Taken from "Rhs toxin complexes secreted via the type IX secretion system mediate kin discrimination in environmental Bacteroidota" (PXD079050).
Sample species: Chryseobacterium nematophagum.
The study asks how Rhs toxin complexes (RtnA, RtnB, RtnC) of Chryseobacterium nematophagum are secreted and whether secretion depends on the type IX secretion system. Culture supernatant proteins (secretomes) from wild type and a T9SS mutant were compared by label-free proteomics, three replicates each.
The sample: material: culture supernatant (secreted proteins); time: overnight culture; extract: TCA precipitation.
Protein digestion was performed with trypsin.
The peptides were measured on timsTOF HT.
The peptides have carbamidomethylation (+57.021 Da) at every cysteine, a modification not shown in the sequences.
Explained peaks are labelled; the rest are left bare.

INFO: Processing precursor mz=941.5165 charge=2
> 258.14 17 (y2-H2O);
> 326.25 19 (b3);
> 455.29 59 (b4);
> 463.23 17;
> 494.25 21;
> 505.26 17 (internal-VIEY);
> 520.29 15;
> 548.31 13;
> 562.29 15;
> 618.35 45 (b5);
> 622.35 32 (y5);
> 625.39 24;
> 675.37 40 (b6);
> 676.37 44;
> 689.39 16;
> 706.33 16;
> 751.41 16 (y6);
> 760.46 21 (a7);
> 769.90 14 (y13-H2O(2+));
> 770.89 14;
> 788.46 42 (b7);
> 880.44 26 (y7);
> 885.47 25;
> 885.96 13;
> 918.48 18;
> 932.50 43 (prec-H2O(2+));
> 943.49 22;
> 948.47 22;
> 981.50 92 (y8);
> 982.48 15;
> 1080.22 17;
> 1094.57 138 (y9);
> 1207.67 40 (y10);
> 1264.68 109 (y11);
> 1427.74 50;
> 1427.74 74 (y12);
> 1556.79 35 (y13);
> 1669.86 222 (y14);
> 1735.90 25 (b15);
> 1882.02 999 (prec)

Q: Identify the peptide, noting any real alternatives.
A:
1) IVIEYGIITEEKFAEK (0.99)

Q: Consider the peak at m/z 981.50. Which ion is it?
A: That peak, m/z 981.50, is y8: the last 8 residues (TEEKFAEK), charge 1+.

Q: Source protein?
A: Chaperone protein HtpG (htpG, A0A3M7TIL3), residues 383 to 398.

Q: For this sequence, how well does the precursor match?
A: The m/z should be 941.5140 in theory, so the error is +2.6 ppm.